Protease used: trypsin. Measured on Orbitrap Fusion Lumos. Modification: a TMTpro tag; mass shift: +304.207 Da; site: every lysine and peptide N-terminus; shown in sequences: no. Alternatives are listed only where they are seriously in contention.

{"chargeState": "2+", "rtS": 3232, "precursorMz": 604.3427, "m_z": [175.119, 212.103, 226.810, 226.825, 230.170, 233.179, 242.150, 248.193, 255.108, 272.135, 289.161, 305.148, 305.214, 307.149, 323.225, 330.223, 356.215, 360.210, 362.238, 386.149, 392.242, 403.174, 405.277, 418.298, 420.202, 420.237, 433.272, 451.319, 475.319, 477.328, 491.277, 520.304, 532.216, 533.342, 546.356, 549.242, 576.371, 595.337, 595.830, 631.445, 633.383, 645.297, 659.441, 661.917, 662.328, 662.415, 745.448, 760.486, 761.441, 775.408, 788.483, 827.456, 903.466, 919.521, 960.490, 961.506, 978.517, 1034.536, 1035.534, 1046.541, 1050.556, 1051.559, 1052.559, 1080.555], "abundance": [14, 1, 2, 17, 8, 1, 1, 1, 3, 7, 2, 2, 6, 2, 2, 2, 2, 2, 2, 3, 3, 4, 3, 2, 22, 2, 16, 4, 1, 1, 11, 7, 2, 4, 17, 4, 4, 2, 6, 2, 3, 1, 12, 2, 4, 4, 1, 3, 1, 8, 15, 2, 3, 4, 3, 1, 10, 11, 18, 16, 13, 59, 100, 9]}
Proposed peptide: QLIEMNR
Estimated probability: 99%
PTMs: only the fixed ones
Theoretical neutral mass: 1206.6715 Da
Precursor error: -0.6 ppm
Cleavages seen: 6 of 6
Neutral mass: 1206.671 Da
Order not fixed by the main ion series: none
Peak annotations:
175.12	y1
272.14	y2-NH3
289.16	y2
305.21	intact tag
356.22	internal LIE
403.17	y3-NH3
405.28	a1
420.20	y3
433.27	b1
532.22	y4-NH3
546.36	b2
549.24	y4
595.34	precursor-H2O 2+
595.83	precursor-NH3 2+
631.45	a3
645.30	y5-NH3
659.44	b3
662.33	y5
760.49	a4
775.41	y6
788.48	b4
919.52	b5